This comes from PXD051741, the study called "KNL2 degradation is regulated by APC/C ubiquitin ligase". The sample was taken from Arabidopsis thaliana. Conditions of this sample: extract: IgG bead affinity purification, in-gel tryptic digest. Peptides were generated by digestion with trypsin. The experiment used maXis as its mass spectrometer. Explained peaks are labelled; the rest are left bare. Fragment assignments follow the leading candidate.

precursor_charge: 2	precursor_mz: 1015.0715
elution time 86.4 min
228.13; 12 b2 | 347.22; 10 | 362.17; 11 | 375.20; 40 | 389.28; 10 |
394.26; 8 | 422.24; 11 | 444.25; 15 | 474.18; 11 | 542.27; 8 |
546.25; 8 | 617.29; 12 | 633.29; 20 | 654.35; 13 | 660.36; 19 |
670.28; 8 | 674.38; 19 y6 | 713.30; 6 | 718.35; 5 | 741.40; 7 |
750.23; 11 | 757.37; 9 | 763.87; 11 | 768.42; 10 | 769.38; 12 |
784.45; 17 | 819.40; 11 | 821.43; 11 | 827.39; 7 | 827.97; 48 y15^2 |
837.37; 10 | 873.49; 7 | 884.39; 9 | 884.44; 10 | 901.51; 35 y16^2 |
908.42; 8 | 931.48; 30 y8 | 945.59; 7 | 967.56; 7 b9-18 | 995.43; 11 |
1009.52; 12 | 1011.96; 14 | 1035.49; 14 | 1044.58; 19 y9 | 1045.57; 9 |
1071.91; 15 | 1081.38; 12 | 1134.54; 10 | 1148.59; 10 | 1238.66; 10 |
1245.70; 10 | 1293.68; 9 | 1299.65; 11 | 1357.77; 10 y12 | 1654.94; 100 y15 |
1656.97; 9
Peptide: NLFPSLLSIIEQGTEVLR
Match probability: 90%
Next best: n/a
Modifications: none; Elemental formula: C92H153N23O28; Error: +1.4 ppm; Share of listed intensity explained: 35%; Backbone bonds with an ion: 6 of 17; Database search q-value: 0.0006; Measured neutral mass: 2028.128 Da; Order taken from the database: N1-L2, P4-L6, L7-I9, E11-Q12, G13-R18